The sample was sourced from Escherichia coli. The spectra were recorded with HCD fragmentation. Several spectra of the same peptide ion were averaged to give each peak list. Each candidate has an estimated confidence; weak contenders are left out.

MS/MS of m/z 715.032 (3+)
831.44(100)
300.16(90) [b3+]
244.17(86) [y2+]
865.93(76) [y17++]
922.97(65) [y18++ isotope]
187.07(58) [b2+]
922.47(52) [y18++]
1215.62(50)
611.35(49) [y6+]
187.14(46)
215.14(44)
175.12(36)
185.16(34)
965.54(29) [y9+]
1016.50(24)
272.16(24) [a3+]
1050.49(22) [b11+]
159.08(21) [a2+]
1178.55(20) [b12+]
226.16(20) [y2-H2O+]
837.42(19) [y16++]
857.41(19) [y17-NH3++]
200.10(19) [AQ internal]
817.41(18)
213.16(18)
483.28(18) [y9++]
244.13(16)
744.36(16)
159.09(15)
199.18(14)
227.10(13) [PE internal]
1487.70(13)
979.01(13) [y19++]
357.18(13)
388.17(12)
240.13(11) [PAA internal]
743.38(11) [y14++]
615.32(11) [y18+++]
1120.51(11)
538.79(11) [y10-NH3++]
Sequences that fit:
* GEILGGMAAVEQPEKPAAQPK with a sodium ion in place of a proton (+21.982 Da); the site is not settled [0.90]
Protein: Small ribosomal subunit protein uS3 (rpsC, P0A7V3)
Taxon: Escherichia coli